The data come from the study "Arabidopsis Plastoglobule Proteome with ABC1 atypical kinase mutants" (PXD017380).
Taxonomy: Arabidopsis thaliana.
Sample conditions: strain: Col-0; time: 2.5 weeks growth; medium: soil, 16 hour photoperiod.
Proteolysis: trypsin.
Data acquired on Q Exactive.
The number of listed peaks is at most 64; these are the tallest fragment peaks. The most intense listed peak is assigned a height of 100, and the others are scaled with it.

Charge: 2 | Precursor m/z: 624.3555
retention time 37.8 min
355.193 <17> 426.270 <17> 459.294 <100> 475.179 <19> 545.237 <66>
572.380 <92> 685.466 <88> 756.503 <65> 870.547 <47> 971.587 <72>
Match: EFTNALIGLAAK
Estimated confidence: 0.99
Mods: none | Molecular formula: C57H94N14O17 | Calculated monoisotopic mass: 1246.6921 Da | Precursor mass error: +3.5 ppm | Explained intensity: 91% | Cleavages seen: 6 of 11 | Observed mass: 1246.696 Da | Residues whose order the peaks leave open: E1-F2, G8-K12
Annotation: 459.294 -> y5, 545.237 -> b5-H2O, 572.380 -> y6, 685.466 -> y7, 756.503 -> y8, 870.547 -> y9, 971.587 -> y10